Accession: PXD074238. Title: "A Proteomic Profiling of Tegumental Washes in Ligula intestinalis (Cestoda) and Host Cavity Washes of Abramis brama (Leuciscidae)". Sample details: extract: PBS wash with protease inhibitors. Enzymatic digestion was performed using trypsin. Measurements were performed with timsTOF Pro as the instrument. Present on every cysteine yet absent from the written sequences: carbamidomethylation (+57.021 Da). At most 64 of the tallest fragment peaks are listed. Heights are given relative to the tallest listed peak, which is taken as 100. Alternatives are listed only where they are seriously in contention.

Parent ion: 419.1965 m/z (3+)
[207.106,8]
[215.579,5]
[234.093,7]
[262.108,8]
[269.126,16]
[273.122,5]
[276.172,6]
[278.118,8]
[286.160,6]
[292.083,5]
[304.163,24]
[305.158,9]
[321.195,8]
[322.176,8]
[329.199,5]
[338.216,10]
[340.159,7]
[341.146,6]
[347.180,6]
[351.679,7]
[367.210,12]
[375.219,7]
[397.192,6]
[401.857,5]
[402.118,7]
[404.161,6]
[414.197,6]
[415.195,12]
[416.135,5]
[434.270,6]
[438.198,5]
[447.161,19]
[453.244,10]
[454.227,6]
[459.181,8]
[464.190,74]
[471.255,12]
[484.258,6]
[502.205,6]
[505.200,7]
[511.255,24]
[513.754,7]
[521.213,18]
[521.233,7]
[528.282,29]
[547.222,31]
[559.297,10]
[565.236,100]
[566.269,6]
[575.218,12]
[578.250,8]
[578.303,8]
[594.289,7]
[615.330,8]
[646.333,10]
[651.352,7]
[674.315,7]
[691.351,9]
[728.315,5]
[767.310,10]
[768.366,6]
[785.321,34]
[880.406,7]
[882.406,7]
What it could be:
1. DNKLGYTCER (confident)
PTMs: only the fixed ones | Elemental formula: C51H82N16O19S | Monoisotopic mass: 1254.5663 Da | Mass error: +1.1 ppm | Explained intensity: 55% | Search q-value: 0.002 | Precursor neutral mass: 1254.568 Da
Ions assigned:
ion	m/z
y(4)	565.236
y(3)	464.190
y(6)	785.321
y(4)-18	547.222
b(5)	528.282
y(2)	304.163
b(5)-17	511.255
y(3)-17	447.161
b(4)	471.255
b(4)-18	453.244
y(6)-18	767.310
b(6)	691.351
y(7)-18	880.406
b(3)-18	340.159
y(8)^2	513.754
b(6)-17	674.315
b(3)-17	341.146
b(4)-17	454.227
y(5)	728.315